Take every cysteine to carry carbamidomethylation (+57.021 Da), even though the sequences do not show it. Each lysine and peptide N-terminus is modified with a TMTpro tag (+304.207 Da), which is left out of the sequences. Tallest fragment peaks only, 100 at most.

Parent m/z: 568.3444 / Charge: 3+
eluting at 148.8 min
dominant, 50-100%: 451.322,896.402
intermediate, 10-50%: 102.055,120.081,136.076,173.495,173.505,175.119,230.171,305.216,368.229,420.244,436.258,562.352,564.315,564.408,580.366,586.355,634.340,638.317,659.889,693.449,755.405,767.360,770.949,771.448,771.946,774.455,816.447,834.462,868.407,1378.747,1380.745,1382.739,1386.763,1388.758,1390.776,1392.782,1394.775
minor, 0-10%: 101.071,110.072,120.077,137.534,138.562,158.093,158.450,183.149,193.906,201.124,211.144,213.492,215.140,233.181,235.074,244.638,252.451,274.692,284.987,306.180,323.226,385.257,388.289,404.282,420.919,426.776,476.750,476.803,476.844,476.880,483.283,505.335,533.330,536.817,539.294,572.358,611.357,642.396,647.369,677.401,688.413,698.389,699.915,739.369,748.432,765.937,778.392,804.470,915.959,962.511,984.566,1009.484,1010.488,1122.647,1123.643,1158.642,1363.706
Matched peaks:
* 175.119 = y1 +R
* 385.257 = y3 +PL
* 688.413 = y6 +GVF
* 642.396 = y8^2 +KY
* 420.244 = b1 +D
* 426.776 = b2^2 +K
* 536.817 = b4^2 +YG
* 586.355 = b5^2 +V
* 659.889 = b6^2 +F
* 158.093 = y1-NH3
* 368.229 = y3-NH3
* 834.462 = y7-NH3
* 120.081 = imm F
* 136.076 = imm Y
* 305.216 = whole tag
Hits:
  DKYGVFPLR (probable)
Monoisotopic mass: 1702.0063 Da | Mass error: +3.0 ppm | Backbone bonds with an ion: 7 of 8 | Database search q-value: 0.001 | From protein: DNA topoisomerase 2-alpha (Top2a, Q01320) | Residues: 478-486 | Taxon: Mus musculus | Precursor neutral mass: 1702.011 Da | Residues the ladder does not order: P7-L8

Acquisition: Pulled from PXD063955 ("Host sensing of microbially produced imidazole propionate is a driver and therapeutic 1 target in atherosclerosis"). Organism: Mus musculus. The peptides result from digestion with trypsin. Instrument: Orbitrap Fusion; fragmentation: HCD.